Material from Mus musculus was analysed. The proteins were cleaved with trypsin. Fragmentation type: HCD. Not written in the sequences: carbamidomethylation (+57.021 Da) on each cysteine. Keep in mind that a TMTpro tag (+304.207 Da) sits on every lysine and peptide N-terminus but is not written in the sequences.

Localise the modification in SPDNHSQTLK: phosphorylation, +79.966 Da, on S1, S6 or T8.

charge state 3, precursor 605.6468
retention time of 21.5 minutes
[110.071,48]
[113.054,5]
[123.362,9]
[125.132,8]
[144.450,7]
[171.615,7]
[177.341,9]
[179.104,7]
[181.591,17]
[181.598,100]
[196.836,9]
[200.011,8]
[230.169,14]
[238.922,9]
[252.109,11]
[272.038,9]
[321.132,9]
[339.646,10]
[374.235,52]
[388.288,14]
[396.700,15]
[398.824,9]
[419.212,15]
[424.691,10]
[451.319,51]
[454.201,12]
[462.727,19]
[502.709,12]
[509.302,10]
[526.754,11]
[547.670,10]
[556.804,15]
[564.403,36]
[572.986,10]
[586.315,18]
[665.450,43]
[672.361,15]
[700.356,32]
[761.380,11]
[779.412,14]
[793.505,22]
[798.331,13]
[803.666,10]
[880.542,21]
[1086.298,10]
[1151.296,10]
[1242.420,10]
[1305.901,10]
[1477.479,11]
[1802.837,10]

y9++ at 672.361, b4 at 798.331 and y5 at 880.542 will fit S1 but will not fit S6. S1, not T8, is consistent with y3 at 665.450, y4 at 793.505 and y5 at 880.542. Result: site S1, S(ph)PDNHSQTLK.

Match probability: 99%
Peak identities: H immonium 110.07; int. NH 252.11; b5-H3PO4++ 419.21; y1 451.32; int. HSQT 454.20; b6-H3PO4++ 462.73; b6-H2O++ 502.71; y6++ 509.30; b7-H3PO4++ 526.75; y2 564.40; p-H3PO4+++ 572.99; b3-H3PO4 586.32; y3 665.45; y9++ 672.36; b4-H3PO4 700.36; y4 793.51; b4 798.33; y5 880.54